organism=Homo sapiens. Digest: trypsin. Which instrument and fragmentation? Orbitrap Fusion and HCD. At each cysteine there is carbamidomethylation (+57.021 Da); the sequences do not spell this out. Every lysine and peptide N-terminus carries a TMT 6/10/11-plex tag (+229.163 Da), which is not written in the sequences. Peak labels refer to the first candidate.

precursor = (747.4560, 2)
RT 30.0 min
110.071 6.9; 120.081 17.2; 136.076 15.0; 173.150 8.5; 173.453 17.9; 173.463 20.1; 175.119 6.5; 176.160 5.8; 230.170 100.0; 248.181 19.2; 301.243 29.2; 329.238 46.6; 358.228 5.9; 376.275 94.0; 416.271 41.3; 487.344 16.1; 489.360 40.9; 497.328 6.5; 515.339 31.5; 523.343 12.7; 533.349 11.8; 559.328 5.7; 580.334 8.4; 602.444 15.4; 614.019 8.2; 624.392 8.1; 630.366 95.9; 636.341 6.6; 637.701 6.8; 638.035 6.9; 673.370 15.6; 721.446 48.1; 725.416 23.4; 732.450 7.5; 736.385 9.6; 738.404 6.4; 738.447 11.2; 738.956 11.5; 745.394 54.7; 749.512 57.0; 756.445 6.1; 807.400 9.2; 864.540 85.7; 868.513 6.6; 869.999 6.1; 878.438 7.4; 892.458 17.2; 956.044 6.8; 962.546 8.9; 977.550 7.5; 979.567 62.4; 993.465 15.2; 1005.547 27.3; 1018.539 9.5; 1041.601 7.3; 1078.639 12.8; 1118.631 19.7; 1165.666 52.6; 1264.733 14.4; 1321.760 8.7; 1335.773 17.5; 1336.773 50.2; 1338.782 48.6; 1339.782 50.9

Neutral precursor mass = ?
Evaluating 2 × (m/z − 1.00728) gives 1492.897 Da.

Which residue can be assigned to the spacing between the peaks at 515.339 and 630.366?
The distance between the peaks is 115.027, which fits the residue mass of asparagine (N) with deamidation, 115.027.

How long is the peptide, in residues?
Length: 9 residues.

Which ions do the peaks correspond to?
y1 +K at 376.275 | y2 +I at 489.360 | y3 +I at 602.444 | y4 +F at 749.512 | y5 +D at 864.540 | y6 +N(+0.98) at 979.567 | y7 +V at 1078.639 | y8 +S at 1165.666 | b1 +V at 329.238 | b2 +S at 416.271 | b3 +V at 515.339 | b4 +N(+0.98) at 630.366 | b5 +D at 745.394 | b6 +F at 892.458 | b7 +I at 1005.547 | b8 +I at 1118.631 | y6-NH3 at 962.546 | b3-H2O at 497.328 | a1 at 301.243 | a3 at 487.344 | a7 at 977.550 | prec-H2O 2+ at 738.447 | F immonium at 120.081 | tag ion at 230.170

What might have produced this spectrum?
VSVN(+0.98)DFIIK
P(correct): 99%
Also possible: none

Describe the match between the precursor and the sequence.
Calculated m/z: 747.4526; error: +4.5 ppm.